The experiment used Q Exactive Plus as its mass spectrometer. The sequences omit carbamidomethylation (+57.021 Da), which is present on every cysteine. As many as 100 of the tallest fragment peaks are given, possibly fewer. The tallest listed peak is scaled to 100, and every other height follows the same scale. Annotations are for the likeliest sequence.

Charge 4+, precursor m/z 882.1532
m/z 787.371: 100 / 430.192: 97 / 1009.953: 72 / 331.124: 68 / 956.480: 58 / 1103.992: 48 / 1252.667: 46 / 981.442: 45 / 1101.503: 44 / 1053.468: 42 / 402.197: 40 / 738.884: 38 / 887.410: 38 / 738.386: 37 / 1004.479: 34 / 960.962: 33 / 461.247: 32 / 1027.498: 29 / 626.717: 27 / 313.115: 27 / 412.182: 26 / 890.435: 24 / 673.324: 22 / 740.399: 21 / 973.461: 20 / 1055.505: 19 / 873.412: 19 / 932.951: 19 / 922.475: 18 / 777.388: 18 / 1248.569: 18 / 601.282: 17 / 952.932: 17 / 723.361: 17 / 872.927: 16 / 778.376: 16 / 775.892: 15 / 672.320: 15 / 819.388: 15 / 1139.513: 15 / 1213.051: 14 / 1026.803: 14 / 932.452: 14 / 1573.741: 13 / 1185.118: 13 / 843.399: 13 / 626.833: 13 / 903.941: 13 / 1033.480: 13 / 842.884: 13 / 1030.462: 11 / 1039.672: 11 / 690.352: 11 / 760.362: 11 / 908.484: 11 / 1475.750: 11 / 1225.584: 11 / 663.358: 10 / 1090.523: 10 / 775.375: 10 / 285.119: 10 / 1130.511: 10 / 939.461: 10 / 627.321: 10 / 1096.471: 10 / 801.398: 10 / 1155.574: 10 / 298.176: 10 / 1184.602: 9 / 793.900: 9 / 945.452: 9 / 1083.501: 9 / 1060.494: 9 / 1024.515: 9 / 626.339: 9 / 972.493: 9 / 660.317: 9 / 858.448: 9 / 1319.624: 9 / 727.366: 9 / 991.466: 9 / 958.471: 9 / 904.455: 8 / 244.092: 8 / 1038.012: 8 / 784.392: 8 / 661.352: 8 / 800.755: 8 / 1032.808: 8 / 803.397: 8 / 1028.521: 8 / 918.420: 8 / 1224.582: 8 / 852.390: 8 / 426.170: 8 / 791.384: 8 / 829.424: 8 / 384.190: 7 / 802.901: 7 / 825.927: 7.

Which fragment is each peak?
461.247 y4, 673.324 y6, 760.362 y7, 956.480 y9, 1027.498 y10, 1252.667 y12, 626.833 y12 2+, 1573.741 y15, 787.371 y15 2+, 887.410 y17 2+, 952.932 y18 2+, 981.442 y19 2+, 1009.953 y20 2+, 1053.468 y21 2+, 1103.992 y22 2+, 1139.513 y23 2+, 1213.051 y24 2+, 1032.808 y31 3+, 331.124 b4, 430.192 b5, 727.366 b8, 1030.462 b11, 1101.503 b12, 1248.569 b13, 1319.624 b14, 939.461 y9-NH3, 661.352 y13-H3PO4 2+, 1475.750 y15-H3PO4, 738.386 y15-H3PO4 2+, 778.376 y15-H2O 2+, 802.901 y16-H3PO4 2+, 842.884 y16-H2O 2+, 903.941 y18-H3PO4 2+, 932.452 y19-H3PO4 2+, 960.962 y20-H3PO4 2+, 1004.479 y21-H3PO4 2+, 1090.523 y23-H3PO4 2+, 1130.511 y23-H2O 2+, 313.115 b4-H2O, 412.182 b5-H2O, 1083.501 b12-H2O, 402.197 a5, 244.092 AGD internal, 298.176 PVT internal, 601.282 PVTTSD internal, 738.884 y15-H3PO4 2+ isotope, 803.397 y16-H3PO4 2+ isotope, 843.399 y16-H2O 2+ isotope, 904.455 y18-H3PO4 2+ isotope, 932.951 y19-H3PO4 2+ isotope

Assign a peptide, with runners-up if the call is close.
SAGDVPVTTSDAFATSGGMAEPGS(ph)PKAPVSPDSAQR, confident